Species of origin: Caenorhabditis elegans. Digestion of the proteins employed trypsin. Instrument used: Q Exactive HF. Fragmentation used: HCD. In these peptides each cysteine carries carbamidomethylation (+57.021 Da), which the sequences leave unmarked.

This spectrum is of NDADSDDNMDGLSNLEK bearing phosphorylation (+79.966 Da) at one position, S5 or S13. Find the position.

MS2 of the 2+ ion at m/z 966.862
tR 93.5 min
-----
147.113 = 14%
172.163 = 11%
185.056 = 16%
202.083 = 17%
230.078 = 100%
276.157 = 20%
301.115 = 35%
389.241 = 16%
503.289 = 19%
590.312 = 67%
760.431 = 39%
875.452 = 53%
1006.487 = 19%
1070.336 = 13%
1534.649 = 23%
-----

The modified residue is S5: NDADS[Phospho]DDNMDGLSNLEK. The modification must be on S5, not on S13, to fit y5 at 590.312, y7 at 760.431 and y8 at 875.452.

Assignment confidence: confident, 99%
Fragment assignments: y1 at 147.113, y2 at 276.157, y3 at 389.241, y4 at 503.289, y5 at 590.312, y7 at 760.431, y8 at 875.452, y9 at 1006.487, b2 at 230.078, b3 at 301.115, y14-H3PO4 at 1534.649, a2 at 202.083